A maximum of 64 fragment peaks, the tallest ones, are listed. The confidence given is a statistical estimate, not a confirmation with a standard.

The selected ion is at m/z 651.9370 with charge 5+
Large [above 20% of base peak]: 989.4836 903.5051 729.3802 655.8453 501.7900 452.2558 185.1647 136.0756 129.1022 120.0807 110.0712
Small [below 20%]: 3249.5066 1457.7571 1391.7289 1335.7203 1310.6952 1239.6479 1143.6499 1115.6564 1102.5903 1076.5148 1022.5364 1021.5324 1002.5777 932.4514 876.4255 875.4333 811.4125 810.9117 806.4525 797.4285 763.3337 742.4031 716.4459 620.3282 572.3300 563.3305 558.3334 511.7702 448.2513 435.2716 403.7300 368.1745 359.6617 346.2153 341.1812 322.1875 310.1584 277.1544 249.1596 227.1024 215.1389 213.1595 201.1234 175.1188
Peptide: SERNEFLLLHAFYENNYIVPDKQIFR - high, 99%
Modifications: none
Formula: C151H223N39O42
Monoisotopic mass: 3254.6513 Da
Intensity explained: 83%
Bond coverage: 19 of 25
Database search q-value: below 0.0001
What each peak is:
m/z 110.0712: imm. H
m/z 120.0807: imm. F
m/z 136.0756: imm. Y
m/z 175.1188: y1
m/z 185.1647: internal IV-CO
m/z 213.1595: internal IV
m/z 249.1596: internal YI-CO
m/z 277.1544: internal YI
m/z 322.1875: y2
m/z 341.1812: internal PDK
m/z 346.2153: y5++
m/z 403.7300: y6++
m/z 435.2716: y3
m/z 452.2558: y7++
m/z 501.7900: y8++
m/z 558.3334: y9++
m/z 563.3305: y4
m/z 620.3282: b10++
m/z 655.8453: b11++
m/z 729.3802: b12++
m/z 763.3337: b6
m/z 806.4525: y6
m/z 810.9117: b13++
m/z 811.4125: b13++ isotope
m/z 875.4333: b14++
m/z 876.4255: b7
m/z 903.5051: y7
m/z 932.4514: b15++
m/z 989.4836: b16++
m/z 1002.5777: y8
m/z 1102.5903: b9
m/z 1115.6564: y9
m/z 1239.6479: b10
m/z 1310.6952: b11
m/z 1457.7571: b12

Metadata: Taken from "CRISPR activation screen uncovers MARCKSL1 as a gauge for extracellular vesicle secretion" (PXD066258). The analysed material came from Homo sapiens. The digest was prepared with trypsin. Precursor fragmentation: HCD.